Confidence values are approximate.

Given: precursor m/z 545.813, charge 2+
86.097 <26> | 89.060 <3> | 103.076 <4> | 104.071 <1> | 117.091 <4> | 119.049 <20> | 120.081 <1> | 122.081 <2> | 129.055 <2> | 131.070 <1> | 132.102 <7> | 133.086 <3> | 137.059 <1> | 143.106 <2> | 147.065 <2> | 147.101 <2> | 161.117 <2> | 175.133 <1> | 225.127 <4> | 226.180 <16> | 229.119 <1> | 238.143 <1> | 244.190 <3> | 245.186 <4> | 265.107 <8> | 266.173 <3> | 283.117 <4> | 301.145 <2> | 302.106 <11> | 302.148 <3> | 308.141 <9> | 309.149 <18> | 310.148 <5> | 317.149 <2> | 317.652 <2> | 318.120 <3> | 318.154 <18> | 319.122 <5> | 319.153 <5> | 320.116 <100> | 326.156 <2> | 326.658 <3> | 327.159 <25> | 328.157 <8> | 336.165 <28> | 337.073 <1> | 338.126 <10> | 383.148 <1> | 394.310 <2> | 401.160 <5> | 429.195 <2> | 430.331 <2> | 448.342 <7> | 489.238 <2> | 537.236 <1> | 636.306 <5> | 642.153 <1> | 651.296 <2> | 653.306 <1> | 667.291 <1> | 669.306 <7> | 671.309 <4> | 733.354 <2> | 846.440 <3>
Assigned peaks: [(86.10, "L/I immonium"), (120.08, "F immonium"), (132.10, "y1"), (229.12, "b2"), (245.19, "y2"), (489.24, "b4"), (636.31, "b5"), (733.35, "b6"), (846.44, "b7")]
Likeliest peptide: VELM[+15.9949]FPLLL (very likely, 90%)
Mods: oxidation on M4; Chemical formula: C53H87N9O13S; From protein: Retinol dehydrogenase 11 (RDH11, Q8TC12); Protein's organism: Homo sapiens; Neutral mass: 1089.611 Da; Order taken from the database: V1-E2, L3-M4

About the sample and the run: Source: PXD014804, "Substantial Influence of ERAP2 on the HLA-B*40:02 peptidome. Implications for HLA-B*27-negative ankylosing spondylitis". Species: Homo sapiens. Experimental condition: strain: HMy2.C1R transfected with HLA-B*40:02; material: B lymphoblastoid cells; extract: HLA class I-bound peptides (W6/32 immunoaffinity, acid elution). Digestion protocol: none (no protease). Instrument = Q Exactive; fragmentation = HCD.